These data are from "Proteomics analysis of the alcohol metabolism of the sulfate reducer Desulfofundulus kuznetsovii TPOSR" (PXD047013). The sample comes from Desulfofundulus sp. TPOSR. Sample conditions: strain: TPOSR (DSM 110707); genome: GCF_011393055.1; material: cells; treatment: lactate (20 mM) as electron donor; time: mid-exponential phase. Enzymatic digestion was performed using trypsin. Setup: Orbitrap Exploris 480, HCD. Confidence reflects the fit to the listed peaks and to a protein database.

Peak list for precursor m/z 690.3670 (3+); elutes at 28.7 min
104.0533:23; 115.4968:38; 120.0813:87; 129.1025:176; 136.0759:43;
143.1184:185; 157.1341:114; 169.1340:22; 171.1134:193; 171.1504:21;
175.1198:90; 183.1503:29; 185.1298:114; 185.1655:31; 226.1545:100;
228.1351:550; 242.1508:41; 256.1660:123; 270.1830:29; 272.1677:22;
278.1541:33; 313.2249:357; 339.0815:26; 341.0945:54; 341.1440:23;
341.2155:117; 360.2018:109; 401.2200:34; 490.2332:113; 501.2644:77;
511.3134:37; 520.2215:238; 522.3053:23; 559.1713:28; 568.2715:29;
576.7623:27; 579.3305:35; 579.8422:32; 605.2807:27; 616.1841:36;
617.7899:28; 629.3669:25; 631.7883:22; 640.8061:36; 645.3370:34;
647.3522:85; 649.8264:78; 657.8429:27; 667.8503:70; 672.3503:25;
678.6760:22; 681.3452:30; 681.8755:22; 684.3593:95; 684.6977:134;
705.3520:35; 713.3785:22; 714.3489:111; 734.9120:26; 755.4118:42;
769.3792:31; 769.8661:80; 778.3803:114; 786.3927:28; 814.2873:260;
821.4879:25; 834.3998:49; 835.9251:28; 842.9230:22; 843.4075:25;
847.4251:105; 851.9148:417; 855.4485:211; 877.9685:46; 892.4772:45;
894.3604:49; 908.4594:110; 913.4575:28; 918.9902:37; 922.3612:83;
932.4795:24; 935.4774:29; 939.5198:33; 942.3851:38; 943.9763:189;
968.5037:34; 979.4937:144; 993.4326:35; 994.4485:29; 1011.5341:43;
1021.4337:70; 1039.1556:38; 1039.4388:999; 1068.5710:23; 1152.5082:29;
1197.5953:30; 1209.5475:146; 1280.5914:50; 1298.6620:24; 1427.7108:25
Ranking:
1. ERLVQELAEAERIGDQGR (prob. 0.90)
Modifications: none
Chemical formula: C85H145N29O31
Calculated monoisotopic mass: 2068.0661 Da
Mass error: +6.3 ppm
Explained intensity: 14%
Cleavages seen: 11 of 17
Precursor neutral mass: 2068.079 Da
Residues whose order the peaks leave open: Q5-E6, L7-A8, A10-E11, I13-D15, Q16-G17
Explained peaks: 175.1198 y1 | 360.2018 y3 | 401.2200 y7++ | 501.2644 y9++ | 645.3370 y6 | 647.3522 y17+++ | 657.8429 y12++ | 684.3593 prec-H2O+++ | 684.6977 prec-NH3+++ | 755.4118 b6 | 786.3927 y14++ | 835.9251 y15++ | 855.4485 b15++ | 892.4772 y16++ | 913.4575 y8-NH3 | 939.5198 b8 | 1068.5710 b9